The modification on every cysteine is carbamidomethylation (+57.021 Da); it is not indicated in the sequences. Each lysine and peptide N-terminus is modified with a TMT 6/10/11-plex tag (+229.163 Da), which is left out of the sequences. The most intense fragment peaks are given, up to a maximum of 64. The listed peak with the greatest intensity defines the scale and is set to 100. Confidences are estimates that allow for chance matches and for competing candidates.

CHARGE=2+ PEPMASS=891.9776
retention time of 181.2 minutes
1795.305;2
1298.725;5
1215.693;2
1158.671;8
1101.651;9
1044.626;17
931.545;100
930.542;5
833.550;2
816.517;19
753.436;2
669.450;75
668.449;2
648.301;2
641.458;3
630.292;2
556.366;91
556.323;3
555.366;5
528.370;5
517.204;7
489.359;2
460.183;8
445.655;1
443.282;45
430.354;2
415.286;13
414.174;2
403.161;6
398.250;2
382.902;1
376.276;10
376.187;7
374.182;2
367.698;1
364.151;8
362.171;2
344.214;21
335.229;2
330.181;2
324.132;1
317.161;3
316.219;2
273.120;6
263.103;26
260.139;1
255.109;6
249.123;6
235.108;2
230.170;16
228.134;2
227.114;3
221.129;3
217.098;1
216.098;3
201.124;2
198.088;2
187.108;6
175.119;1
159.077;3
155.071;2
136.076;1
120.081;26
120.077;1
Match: NVLIFDLGGGTFDVS
Probability: 99%
Modifications: only the fixed ones
Formula: C79[13C]4H128N17[15N]O25
Mass error: +0.2 ppm
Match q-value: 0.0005
Termini: one end was not made by the enzyme
Peak annotations:
1795.305;2 = n/a
1298.725;5 = b11-H2O
1215.693;2 = b10
1158.671;8 = b9
1101.651;9 = b8
1044.626;17 = b7
931.545;100 = b6
930.542;5 = n/a
833.550;2 = n/a
816.517;19 = b5
753.436;2 = n/a
669.450;75 = b4
668.449;2 = n/a
648.301;2 = n/a
641.458;3 = a4
630.292;2 = n/a
556.366;91 = b3
556.323;3 = n/a
555.366;5 = n/a
528.370;5 = a3
517.204;7 = n/a
489.359;2 = n/a
460.183;8 = n/a
445.655;1 = n/a
443.282;45 = b2
430.354;2 = n/a
415.286;13 = a2
414.174;2 = n/a
403.161;6 = n/a
398.250;2 = n/a
382.902;1 = n/a
376.276;10 = n/a
376.187;7 = int(IFD)
374.182;2 = n/a
367.698;1 = n/a
364.151;8 = int(TFD)
362.171;2 = int(FDV)
344.214;21 = b1
335.229;2 = n/a
330.181;2 = n/a
324.132;1 = n/a
317.161;3 = n/a
316.219;2 = a1
273.120;6 = int(GGGT)
263.103;26 = int(FD)
260.139;1 = n/a
255.109;6 = n/a
249.123;6 = int(TF)
235.108;2 = int(FD-CO)
230.170;16 = cleaved tag
228.134;2 = int(LGG)
227.114;3 = n/a
221.129;3 = int(TF-CO)
217.098;1 = n/a
216.098;3 = int(GGT)
201.124;2 = n/a
198.088;2 = int(GGT-H2O)
187.108;6 = y2-H2O
175.119;1 = n/a
159.077;3 = int(GT)
155.071;2 = n/a
136.076;1 = n/a
120.081;26 = immonium F
120.077;1 = n/a

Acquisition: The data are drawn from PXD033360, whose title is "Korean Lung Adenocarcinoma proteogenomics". Sample origin: Homo sapiens. Sample conditions: material: lung tissue; clinical group: never-smoker lung adenocarcinoma without EGFR or ALK alteration; extract: tryptic peptides, high-pH reversed-phase fraction, global proteome; fraction: 11. Proteolysis was carried out with trypsin. Mass spectrometer Q Exactive, fragmentation HCD.